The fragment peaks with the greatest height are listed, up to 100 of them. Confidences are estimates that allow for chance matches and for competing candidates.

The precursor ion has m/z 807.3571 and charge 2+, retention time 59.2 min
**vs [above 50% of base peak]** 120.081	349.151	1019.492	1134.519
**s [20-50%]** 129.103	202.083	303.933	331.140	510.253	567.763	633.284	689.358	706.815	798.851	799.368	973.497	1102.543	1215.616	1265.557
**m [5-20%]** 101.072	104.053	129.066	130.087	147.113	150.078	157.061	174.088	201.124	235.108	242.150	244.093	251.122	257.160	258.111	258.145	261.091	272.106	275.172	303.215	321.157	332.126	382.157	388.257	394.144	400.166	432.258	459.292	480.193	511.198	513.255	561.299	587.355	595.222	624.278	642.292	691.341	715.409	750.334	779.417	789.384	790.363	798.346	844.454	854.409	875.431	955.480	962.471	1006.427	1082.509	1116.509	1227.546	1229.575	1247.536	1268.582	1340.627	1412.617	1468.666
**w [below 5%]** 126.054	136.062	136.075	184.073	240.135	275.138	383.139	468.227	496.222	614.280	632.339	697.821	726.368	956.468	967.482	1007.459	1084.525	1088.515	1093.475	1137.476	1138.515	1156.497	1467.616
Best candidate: NSFMN[Deamidated]GSWGAEERK
Probability: 0.99
Modified residues: deamidation on N5; Elemental formula: C68H100N20O24S; Calculated mass: 1612.6940 Da; Mass error: +3.5 ppm; Matched intensity: 63%; Cleavages seen: 13 of 13; Protein match: Galectin-4 (Lgals4, Q8K419); Organism: Mus musculus; Observed mass: 1612.700 Da; Residues whose order the peaks leave open: none
Identified fragments:
b_3: 349.15
y_10: 1134.52
imm F: 120.08
y_9: 1019.49
y_11: 1265.56
y_1-H2O: 129.10
b_2: 202.08
prec-NH3++: 798.85
y_12++: 706.82
b_3-H2O: 331.14
y_6: 689.36
y_10++: 567.76
y_11++: 633.28
y_9++: 510.25
y_1: 147.11
y_7: 875.43
a_2: 174.09
prec-H2O++: 798.35
int(GA-CO): 101.07
y_8: 962.47
y_3: 432.26
y_13++: 750.33
a_3: 321.16
b_5: 595.22
y_12: 1412.62
y_2: 303.22
y_10-H2O: 1116.51
y_11-H2O++: 624.28
b_4: 480.19
int(GAE): 258.11
int(FMN[Deamidated]): 394.14
imm M: 104.05
y_4: 561.30
y_11-H2O: 1247.54
b_3-NH3: 332.13
int(GA): 129.07
int(SF): 235.11
y_1-NH3: 130.09
y_5: 632.34
b_2-H2O: 184.07
y_12-H2O++: 697.82

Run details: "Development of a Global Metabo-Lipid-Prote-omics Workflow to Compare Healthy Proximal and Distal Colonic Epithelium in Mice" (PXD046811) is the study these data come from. The biological source of the sample is Mus musculus. Sample conditions: genotype: wild type; health: healthy. Protease used: trypsin. The peptide ions were fragmented by HCD; the mass spectrometer was Q Exactive HF-X.